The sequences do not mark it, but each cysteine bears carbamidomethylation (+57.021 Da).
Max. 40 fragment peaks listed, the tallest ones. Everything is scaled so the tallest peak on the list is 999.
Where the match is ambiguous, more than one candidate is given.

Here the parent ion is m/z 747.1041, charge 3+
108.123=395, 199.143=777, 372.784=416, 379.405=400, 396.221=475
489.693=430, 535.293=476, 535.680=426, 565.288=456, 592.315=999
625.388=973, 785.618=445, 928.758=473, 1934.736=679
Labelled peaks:
535.293: y5+
592.315: y6+ +G
199.143: b2+ +VV
625.388: b6+
Candidates, best first: {"VVLVDVIPLSLGIETVGGVMTK": "60%"}

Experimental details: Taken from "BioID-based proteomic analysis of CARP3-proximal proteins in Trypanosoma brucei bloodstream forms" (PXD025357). Sample origin: Trypanosoma brucei. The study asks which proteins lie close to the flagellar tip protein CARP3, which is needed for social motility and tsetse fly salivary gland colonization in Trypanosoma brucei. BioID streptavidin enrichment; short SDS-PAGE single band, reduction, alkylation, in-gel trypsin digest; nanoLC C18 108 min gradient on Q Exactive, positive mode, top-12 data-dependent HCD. The sample: material: cells; time: bloodstream form. Protease: trypsin. For these measurements the instrument was Q Exactive. The software merged each recognised isotope cluster into one peak at charge 1.